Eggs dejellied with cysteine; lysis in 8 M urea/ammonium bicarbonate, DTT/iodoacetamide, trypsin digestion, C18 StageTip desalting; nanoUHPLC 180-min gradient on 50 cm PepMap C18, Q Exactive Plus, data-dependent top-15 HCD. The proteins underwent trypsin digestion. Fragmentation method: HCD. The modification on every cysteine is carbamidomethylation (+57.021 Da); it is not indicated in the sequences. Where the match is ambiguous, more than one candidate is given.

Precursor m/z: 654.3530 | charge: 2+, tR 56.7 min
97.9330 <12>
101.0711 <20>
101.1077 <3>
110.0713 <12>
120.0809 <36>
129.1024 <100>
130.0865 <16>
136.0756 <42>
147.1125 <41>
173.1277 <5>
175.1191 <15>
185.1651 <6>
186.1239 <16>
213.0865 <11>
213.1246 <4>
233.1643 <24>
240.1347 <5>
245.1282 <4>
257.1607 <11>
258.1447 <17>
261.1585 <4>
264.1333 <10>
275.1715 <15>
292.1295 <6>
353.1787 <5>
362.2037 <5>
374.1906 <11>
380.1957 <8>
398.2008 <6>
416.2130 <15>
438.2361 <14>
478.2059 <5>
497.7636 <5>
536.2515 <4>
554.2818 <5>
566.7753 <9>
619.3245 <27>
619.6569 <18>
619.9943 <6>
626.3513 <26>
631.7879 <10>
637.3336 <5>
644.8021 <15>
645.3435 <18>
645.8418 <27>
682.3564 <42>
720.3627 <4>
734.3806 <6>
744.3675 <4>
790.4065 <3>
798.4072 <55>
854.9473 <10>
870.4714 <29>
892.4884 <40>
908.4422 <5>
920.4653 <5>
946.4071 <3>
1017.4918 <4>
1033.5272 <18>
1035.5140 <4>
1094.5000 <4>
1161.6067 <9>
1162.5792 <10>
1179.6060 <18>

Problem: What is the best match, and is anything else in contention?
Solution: KGTEPLPFYQK, near certain, 99%

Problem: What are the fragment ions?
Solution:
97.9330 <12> n/a
101.0711 <20> Imm-Q
101.1077 <3> a1
110.0713 <12> n/a
120.0809 <36> Imm-F
129.1024 <100> y1-H2O
130.0865 <16> y1-NH3
136.0756 <42> Imm-Y
147.1125 <41> y1
173.1277 <5> n/a
175.1191 <15> n/a
185.1651 <6> n/a
186.1239 <16> b2
213.0865 <11> n/a
213.1246 <4> n/a
233.1643 <24> n/a
240.1347 <5> n/a
245.1282 <4> int(PF)
257.1607 <11> y2-H2O
258.1447 <17> y2-NH3
261.1585 <4> n/a
264.1333 <10> int(YQ-CO)
275.1715 <15> y2
292.1295 <6> int(YQ)
353.1787 <5> n/a
362.2037 <5> b7²⁺
374.1906 <11> n/a
380.1957 <8> n/a
398.2008 <6> b4-H2O
416.2130 <15> b4
438.2361 <14> y3
478.2059 <5> n/a
497.7636 <5> n/a
536.2515 <4> int(PFYQ)
554.2818 <5> n/a
566.7753 <9> n/a
619.3245 <27> n/a
619.6569 <18> n/a
619.9943 <6> n/a
626.3513 <26> b6
631.7879 <10> n/a
637.3336 <5> n/a
644.8021 <15> n/a
645.3435 <18> precursor-H2O²⁺
645.8418 <27> precursor-NH3²⁺
682.3564 <42> y5
720.3627 <4> n/a
734.3806 <6> n/a
744.3675 <4> n/a
790.4065 <3> n/a
798.4072 <55> n/a
854.9473 <10> n/a
870.4714 <29> b8
892.4884 <40> y7
908.4422 <5> n/a
920.4653 <5> n/a
946.4071 <3> n/a
1017.4918 <4> n/a
1033.5272 <18> b9
1035.5140 <4> n/a
1094.5000 <4> n/a
1161.6067 <9> b10
1162.5792 <10> y10-NH3
1179.6060 <18> y10